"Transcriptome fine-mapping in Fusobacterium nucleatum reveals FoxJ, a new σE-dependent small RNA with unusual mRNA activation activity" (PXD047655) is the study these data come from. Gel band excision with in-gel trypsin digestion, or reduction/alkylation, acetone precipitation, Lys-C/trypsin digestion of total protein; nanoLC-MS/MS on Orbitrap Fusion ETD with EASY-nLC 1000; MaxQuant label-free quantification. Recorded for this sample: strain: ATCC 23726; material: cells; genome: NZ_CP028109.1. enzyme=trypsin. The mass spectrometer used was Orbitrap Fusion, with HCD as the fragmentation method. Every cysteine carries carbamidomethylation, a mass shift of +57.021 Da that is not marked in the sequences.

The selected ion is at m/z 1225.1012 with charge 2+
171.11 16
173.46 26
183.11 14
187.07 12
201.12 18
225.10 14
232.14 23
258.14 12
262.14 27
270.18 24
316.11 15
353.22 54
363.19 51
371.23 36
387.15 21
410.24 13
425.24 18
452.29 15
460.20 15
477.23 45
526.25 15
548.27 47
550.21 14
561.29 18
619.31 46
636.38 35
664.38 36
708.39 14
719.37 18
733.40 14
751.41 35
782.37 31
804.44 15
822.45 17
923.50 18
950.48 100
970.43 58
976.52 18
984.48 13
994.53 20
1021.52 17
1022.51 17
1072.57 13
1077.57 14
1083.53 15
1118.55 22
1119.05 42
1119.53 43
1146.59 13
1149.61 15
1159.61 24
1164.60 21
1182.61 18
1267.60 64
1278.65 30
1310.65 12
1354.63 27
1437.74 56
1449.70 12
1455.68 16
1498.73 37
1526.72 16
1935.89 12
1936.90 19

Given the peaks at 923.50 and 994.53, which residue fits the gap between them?
A residue mass of 71.04, that of alanine (A), matches the observed gap of 71.03.

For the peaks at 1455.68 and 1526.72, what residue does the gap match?
Peak-to-peak difference 71.04; matches alanine (A), residue mass 71.04.

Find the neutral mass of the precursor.
Using (m/z − 1.00728) × 2, the mass is 2448.188 Da.

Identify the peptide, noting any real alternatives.
GIVTVGHSATATSPSIGMYAANTDK
Probability: 0.99

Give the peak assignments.
b2 171.11, internal-VT-H2O 183.11, internal-VT 201.12, internal-HS 225.10, internal-TVG 258.14, y2 262.14, b3 270.18, b4-H2O 353.22, y3 363.19, b4 371.23, b5-H2O 452.29, y4-NH3 460.20, y4 477.23, y5 548.27, y6 619.31, a7 636.38, b7 664.38, b8-H2O 733.40, b8 751.41, y7 782.37, b9-H2O 804.44, b9 822.45, b10 923.50, y9 970.43, b11-H2O 976.52, b11 994.53, b12-H2O 1077.57, b13-H2O 1164.60, b13 1182.61, y12 1267.60, y13 1354.63, y14 1455.68, y15 1526.72